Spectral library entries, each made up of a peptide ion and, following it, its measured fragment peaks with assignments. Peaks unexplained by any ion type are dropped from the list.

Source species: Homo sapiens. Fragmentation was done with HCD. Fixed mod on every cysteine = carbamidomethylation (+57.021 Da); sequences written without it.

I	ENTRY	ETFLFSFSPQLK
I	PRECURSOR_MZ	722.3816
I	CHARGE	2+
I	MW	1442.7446
mz           I(rel)       Ion
120.081      68           immonium F
129.103      3            y1-H2O
147.113      6            y1
185.092      9            SP internal
203.103      6            a2
213.087      42           b2-H2O
221.129      3            TF-CO internal
226.119      19           PQ internal
231.098      17           b2
233.165      19           FL-CO internal
235.108      6            FS internal
249.124      6            TF internal
260.197      10           y2
261.161      13           FL internal
314.151      8            FSP-H2O internal
332.160      3            FSP internal
339.203      12           PQL internal
360.156      58           b3-H2O
362.209      6            TFL internal
378.167      29           b3
463.253      7            a4
473.241      16           b4-H2O
485.310      69           y4
491.251      8            b4
554.331      3            y5-H2O
572.342      32           y5
719.414      23           y6
788.429      3            y7-H2O
789.409      3            y7-NH3
806.443      88           y7
935.504      6            y8-H2O
953.507      100          y8
1048.583     10           y9-H2O
1066.595     24           y9
1213.669     12           y10
END
Estimated probability: 99%

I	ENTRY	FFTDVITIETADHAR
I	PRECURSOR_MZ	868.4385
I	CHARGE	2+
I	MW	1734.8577
mz           I(rel)       Ion
110.072      10           immonium H
120.081      48           immonium F
175.119      18           y1
217.083      8            TD internal
267.149      34           a2
295.144      25           b2
316.150      18           TDV internal
364.150      9            FTD internal
383.215      29           y3
396.192      9            b3
463.220      13           FTDV internal
493.209      8            b4-H2O
511.219      27           b4
569.279      8            y5
582.293      19           a5
592.276      9            b5-H2O
604.326      19           y11-H2O++
610.287      19           b5
670.327      17           y6
799.370      42           y7
912.455      33           y8
995.497      7            y9-H2O
1013.502     100          y9
1126.585     74           y10
1207.647     19           y11-H2O
1225.655     13           y11
1340.686     9            y12
1441.728     14           y13
END
Estimated probability: 99%

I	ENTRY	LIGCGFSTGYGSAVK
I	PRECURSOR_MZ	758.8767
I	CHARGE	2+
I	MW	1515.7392
mz           I(rel)       Ion
120.081      33           immonium F
129.103      39           y1-H2O
130.086      28           y1-NH3
133.043      6            immonium C(cam)
136.076      16           immonium Y
147.113      55           y1
199.181      100          a2
218.059      15           GC internal
227.175      29           b2
246.181      4            y2
258.144      5            SAV internal
275.083      4            GCG internal
284.198      6            b3
317.218      7            y3
461.272      17           y5
681.360      25           y7
782.397      16           y8
869.439      45           y9
1016.502     20           y10
1073.532     38           y11
1290.577     73           y13
END
Estimated probability: 99%

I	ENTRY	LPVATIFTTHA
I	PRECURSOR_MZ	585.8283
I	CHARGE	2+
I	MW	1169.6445
mz           I(rel)       Ion
110.071      30           immonium H
120.080      16           immonium F
169.133      100          PV-CO internal
183.149      41           a2
187.144      8            TI-CO internal
197.128      51           PV internal
209.103      7            y2-H2O
211.144      59           b2
215.138      8            TI internal
227.113      76           y2
239.113      12           TH internal
254.150      6            VAT-H2O internal
268.165      50           PVA internal
272.160      5            VAT internal
286.176      5            ATI internal
310.212      12           b3
328.161      38           y3
340.162      6            TTH internal
362.207      6            TIF internal
369.212      17           PVAT internal
381.249      11           b4
429.208      32           y4
464.286      11           b5-H2O
482.296      9            b5
487.228      6            FTTH internal
520.283      7            y10-H2O++
529.287      12           y10++
558.265      6            y5-H2O
576.276      44           y5
689.362      20           y6
772.397      13           y7-H2O
790.407      35           y7
843.430      12           y8-H2O
861.444      81           y8
942.495      6            y9-H2O
960.513      34           y9
1057.565     10           y10
END
Estimated probability: 99%